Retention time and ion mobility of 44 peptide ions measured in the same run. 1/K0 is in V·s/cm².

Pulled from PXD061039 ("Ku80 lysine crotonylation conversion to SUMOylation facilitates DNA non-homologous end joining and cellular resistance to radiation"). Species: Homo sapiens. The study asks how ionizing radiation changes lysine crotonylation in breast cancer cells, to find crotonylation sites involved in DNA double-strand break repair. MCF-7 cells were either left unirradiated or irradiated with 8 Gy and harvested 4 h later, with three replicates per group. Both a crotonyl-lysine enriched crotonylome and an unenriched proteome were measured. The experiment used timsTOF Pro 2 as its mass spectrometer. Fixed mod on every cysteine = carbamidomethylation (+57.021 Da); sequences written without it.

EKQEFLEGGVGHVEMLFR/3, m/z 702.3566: 54.0 min, 1/K0 0.968
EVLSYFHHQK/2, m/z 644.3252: 10.9 min, 1/K0 0.967
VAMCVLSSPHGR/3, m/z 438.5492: 14.0 min, 1/K0 0.783
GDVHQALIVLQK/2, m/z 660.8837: 27.6 min, 1/K0 0.991
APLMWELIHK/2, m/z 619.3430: 48.9 min, 1/K0 0.939
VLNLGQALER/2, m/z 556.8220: 36.5 min, 1/K0 0.886
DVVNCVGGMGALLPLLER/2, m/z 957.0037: 82.9 min, 1/K0 1.162
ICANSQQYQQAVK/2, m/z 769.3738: 9.9 min, 1/K0 1.026
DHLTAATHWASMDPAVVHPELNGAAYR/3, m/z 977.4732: 46.7 min, 1/K0 1.177
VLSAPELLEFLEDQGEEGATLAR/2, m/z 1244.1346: 85.4 min, 1/K0 1.307
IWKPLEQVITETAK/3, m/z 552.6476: 52.0 min, 1/K0 0.895
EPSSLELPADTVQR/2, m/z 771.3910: 60.3 min, 1/K0 1.026
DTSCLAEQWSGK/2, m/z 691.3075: 26.3 min, 1/K0 0.959
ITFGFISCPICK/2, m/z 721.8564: 59.6 min, 1/K0 1.007
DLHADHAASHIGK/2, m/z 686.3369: 0.5 min, 1/K0 0.983
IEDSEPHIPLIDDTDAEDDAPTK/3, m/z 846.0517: 49.2 min, 1/K0 0.942
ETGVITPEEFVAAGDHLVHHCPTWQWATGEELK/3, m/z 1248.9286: 74.7 min, 1/K0 1.225
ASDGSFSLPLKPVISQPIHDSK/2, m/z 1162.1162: 47.3 min, 1/K0 1.297
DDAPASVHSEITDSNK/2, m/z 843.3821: 10.7 min, 1/K0 1.062
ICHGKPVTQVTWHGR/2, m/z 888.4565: 6.4 min, 1/K0 1.118
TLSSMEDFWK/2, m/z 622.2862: 50.6 min, 1/K0 0.916
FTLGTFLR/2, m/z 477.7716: 55.4 min, 1/K0 0.842
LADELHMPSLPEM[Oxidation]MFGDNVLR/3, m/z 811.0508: 75.5 min, 1/K0 0.944
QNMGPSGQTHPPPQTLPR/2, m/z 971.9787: 12.7 min, 1/K0 1.153
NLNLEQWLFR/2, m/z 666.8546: 76.2 min, 1/K0 0.942
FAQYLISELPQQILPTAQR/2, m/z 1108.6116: 77.7 min, 1/K0 1.313
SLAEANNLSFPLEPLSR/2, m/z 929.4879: 65.9 min, 1/K0 1.125
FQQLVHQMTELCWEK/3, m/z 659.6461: 48.2 min, 1/K0 0.859
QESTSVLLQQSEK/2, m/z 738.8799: 17.9 min, 1/K0 1.016
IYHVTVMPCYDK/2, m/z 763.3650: 27.2 min, 1/K0 1.041
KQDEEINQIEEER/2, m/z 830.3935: 12.0 min, 1/K0 1.039
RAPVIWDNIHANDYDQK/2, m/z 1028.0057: 27.7 min, 1/K0 1.181
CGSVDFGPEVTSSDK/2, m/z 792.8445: 25.0 min, 1/K0 1.042
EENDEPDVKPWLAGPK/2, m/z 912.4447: 33.6 min, 1/K0 1.117
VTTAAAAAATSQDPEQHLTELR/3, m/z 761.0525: 31.7 min, 1/K0 1.034
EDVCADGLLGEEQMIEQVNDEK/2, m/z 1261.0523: 63.6 min, 1/K0 1.283
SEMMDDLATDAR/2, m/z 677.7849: 27.7 min, 1/K0 0.988
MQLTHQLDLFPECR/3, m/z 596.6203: 47.9 min, 1/K0 0.826
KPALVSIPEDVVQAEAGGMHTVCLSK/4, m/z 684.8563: 60.0 min, 1/K0 0.951
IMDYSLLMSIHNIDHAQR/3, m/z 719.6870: 53.9 min, 1/K0 0.985
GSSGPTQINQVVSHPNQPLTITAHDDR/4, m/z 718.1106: 32.0 min, 1/K0 0.986
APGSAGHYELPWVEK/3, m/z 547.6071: 36.2 min, 1/K0 0.856
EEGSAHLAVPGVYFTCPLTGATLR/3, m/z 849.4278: 66.3 min, 1/K0 0.974
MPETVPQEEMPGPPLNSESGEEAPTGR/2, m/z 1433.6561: 44.8 min, 1/K0 1.352